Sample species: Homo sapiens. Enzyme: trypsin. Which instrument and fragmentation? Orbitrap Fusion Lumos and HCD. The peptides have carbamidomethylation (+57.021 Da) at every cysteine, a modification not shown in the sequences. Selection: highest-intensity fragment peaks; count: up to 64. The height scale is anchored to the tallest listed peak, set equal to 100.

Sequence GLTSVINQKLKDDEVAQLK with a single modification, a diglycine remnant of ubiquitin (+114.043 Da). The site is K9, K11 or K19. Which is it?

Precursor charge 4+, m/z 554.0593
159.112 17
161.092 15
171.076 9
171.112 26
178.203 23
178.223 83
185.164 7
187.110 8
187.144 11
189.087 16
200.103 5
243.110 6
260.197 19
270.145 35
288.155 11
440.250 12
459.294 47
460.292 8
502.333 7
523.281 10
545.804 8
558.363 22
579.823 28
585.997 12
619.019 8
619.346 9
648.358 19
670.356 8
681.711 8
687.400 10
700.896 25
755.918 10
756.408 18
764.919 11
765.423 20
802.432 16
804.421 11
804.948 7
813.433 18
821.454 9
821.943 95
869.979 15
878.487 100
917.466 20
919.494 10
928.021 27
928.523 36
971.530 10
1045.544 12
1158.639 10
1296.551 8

A modification at K9 accounts for y10++ at 579.823, y9 at 1045.544 and y10 at 1158.639, whereas one at K11 does not. Modification at K9 explains y4 at 459.294, y5 at 558.363 and y10++ at 579.823; modification at K19 does not. Site = K9; peptide = GLTSVINQK[GG]LKDDEVAQLK.

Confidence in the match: 99%
Assignments: y2 at 260.20, y4 at 459.29, y5 at 558.36, y6 at 687.40, y7 at 802.43, y8 at 917.47, y9 at 1045.54, y9++ at 523.28, y10 at 1158.64, y10++ at 579.82, y11++ at 700.90, y12++ at 764.92, y13++ at 821.94, y14++ at 878.49, y14+++ at 586.00, y15++ at 928.02, y15+++ at 619.02, y16++ at 971.53, y17+++ at 681.71, b2 at 171.11, y12-H2O++ at 755.92, y12-NH3++ at 756.41, y14-NH3++ at 869.98, y15-NH3++ at 919.49, b5-H2O at 440.25, internal-SV-CO at 159.11, internal-TS-CO at 161.09, internal-TS-H2O at 171.08, internal-SV at 187.11, internal-TS at 189.09, internal-AQ at 200.10, internal-NQ at 243.11, internal-TSV-H2O at 270.15, internal-TSV at 288.16, y12++ isotope at 765.42, y15++ isotope at 928.52